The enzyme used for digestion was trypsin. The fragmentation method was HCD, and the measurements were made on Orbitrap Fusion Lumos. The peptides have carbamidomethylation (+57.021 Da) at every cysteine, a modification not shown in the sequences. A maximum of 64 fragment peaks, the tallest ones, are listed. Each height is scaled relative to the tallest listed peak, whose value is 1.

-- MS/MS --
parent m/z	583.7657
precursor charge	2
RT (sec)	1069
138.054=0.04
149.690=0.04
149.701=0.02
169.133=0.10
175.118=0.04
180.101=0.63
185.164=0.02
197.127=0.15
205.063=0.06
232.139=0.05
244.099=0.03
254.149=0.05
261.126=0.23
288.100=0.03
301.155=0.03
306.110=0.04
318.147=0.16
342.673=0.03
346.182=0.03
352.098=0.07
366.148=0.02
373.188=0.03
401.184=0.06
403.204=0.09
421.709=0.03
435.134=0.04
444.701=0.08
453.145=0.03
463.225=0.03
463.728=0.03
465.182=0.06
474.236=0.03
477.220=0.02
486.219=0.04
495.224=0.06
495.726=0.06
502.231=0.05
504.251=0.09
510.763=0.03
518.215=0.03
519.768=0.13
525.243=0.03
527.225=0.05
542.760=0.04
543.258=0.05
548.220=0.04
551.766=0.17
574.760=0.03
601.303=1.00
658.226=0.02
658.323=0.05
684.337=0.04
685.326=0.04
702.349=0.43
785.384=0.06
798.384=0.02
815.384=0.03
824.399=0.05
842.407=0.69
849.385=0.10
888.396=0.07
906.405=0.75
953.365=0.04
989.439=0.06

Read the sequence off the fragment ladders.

The 2+ precursor ion, m/z 583.7657, has neutral mass 1165.517 Da.

y fragments, read from the C-terminus, starting with one water and one proton (19.018):
y1 175.118: +156.100 = R
y2 232.139: +57.021 = G
y3 346.182: +114.043 = N
y4 403.204: +57.022 = G
y5 504.251: +101.047 = T
y6 601.303: +97.052 = P
y7 702.349: +101.046 = T
y8 849.385: +147.036 = M(+15.99)
y9 906.405: +57.020 = G
How far from the last y ion to MH+? 260.12 = possibly L/I + M(+15.99), or P + Y

Starting from a proton (1.007), the b series reads from the N-terminus:
b2 261.126: +260.119 = possibly L/I + M(+15.99), or P + Y
b3 318.147: +57.021 = G
b4 465.182: +147.035 = M(+15.99)

Together the steps give (260.119 Da)GM(ox)TPTGNGR, with each open stretch written as its mass.

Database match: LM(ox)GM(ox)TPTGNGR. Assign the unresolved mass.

LM(ox) accounts for the 260.119 gap (calc. 260.119).
Peptide mass: 1165.522 Da (calculated).

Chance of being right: 0.99
Peaks accounted for: 175.12 y1; 197.13 b2-CH4SO; 205.06 int. M(ox)G; 232.14 y2; 254.15 b3-CH4SO; 261.13 b2; 288.10 int. GM(ox)T-H2O; 301.16 y6++; 306.11 int. GM(ox)T; 318.15 b3; 342.67 y7-H2O++; 346.18 y3; 352.10 int. M(ox)GM(ox); 401.18 b4-CH4SO; 403.20 y4; 444.70 y9-H2O++; 453.15 int. M(ox)GM(ox)T; 465.18 b4; 495.22 y10-CH4SO++; 495.73 y10-CH4SO++ 13C; 502.23 b5-CH4SO; 504.25 y5; 518.22 y10-H2O++; 527.23 y10++; 548.22 b5-H2O; 551.77 precursor-CH4SO++; 574.76 precursor-H2O++; 601.30 y6; 684.34 y7-H2O; 685.33 y7-NH3; 702.35 y7; 785.38 y8-CH4SO; 842.41 y9-CH4SO; 849.39 y8; 888.40 y9-H2O; 906.41 y9; 989.44 y10-CH4SO